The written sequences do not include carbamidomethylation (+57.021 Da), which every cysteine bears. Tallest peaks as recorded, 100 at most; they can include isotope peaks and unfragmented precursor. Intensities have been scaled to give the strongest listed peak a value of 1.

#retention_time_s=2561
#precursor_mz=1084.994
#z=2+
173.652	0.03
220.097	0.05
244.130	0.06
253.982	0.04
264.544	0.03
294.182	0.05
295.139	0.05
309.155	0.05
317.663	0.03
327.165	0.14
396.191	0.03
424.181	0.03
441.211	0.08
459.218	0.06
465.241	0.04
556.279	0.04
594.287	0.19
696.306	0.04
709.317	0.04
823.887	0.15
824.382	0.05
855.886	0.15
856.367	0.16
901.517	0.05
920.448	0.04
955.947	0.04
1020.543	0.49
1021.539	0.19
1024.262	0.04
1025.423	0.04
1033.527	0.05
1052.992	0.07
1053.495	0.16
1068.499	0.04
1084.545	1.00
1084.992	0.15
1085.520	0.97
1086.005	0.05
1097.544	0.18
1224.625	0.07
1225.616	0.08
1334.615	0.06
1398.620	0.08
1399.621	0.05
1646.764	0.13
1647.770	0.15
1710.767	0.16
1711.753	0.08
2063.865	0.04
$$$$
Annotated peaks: y2 at 294.182, y4 at 465.241, y5 at 594.287, y6 at 709.317, y7 at 856.367, y9 at 1097.544, y12 at 1398.620, y15 at 1710.767, y15(2+) at 855.886, b3 at 244.130, b5 at 459.218, b6 at 556.279, y8-CH4SO at 920.448, y9-CH4SO at 1033.527, y15-CH4SO at 1646.764, y15-CH4SO(2+) at 823.887, b4-H2O at 327.165, b5-H2O at 441.211, prec-CH4SO(2+) at 1052.992, prec(2+) at 1084.992, y15-CH4SO(2+) isotope at 824.382, prec-CH4SO(2+) isotope at 1053.495, y12 isotope at 1399.621, y15-CH4SO isotope at 1647.770
What it could be: {"AATTNPSQGEDLKM[Oxidation]DEGNFK": "confident"}
Modifications: oxidation on M14; Residues whose order the peaks leave open: A1-T3, T4-N5, S7-Q8, G9-D11, L12-K13, G17-N18, F19-K20

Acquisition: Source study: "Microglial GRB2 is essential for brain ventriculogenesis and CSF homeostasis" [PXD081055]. Taxon: Mus musculus. The sample: material: whole brain; genotype: microglia-specific Grb2 knockout (Cx3cr1-Cre Grb2 fl/fl); health: hydrocephalus. Peptides were generated by digestion with trypsin. The mass spectrometer used was Q Exactive Plus, with HCD as the fragmentation method.